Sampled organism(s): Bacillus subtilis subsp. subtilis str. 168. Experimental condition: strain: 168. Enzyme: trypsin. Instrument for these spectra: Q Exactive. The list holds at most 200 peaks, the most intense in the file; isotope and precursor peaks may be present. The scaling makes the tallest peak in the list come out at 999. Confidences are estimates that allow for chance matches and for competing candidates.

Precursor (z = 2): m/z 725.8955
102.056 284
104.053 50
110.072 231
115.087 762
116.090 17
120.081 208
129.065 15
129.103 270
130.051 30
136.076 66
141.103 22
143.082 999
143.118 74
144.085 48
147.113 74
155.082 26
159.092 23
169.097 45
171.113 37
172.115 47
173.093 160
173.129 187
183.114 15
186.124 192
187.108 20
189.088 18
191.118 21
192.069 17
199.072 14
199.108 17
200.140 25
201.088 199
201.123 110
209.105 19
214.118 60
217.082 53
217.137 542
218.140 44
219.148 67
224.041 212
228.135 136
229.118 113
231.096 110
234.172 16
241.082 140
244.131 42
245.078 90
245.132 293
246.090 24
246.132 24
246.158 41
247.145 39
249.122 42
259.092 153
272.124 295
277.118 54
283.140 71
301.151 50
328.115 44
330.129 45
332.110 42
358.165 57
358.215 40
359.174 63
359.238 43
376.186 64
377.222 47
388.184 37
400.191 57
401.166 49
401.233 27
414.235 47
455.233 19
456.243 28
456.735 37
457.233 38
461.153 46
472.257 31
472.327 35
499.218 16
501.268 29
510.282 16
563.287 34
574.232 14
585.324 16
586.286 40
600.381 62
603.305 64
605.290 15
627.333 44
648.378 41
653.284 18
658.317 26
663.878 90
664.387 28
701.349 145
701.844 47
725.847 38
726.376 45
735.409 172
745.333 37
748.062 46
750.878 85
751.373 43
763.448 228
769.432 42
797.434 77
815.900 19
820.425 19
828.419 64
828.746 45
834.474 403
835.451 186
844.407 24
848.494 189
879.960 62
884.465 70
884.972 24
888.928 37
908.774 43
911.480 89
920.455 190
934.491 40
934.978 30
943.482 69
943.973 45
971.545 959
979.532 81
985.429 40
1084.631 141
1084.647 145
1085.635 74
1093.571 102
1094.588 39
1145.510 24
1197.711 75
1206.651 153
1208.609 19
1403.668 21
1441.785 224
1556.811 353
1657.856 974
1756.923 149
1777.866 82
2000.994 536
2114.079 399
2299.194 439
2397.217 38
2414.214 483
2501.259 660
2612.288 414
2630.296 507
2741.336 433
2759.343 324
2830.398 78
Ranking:
- MILNMISTAVMVK [fairly confident, 90%]
Chemical formula: C63H115N15O17S3
Monoisotopic mass: 1449.7758 Da
Precursor mass error: +0.5 ppm
Intensity explained: 12%
Cleavages seen: 8 of 12
Protein: N-acetylmuramic acid 6-phosphate etherase (murQ, Q45582)
Residues whose order the peaks leave open: M1-I2, T8-V10, M11-V12
Fragment annotation:
ion	m/z
a2	217.14
b2	245.13
y1-H2O	129.10
y8	848.49
y7	735.41
y11	1206.65
y10	1093.57
y9	979.53
y1	147.11
b5	603.31
Imm-M	104.05
y3	377.22
a2 isotope	218.14
y6	648.38
b3	358.22
b4	472.26
b4-NH3	455.23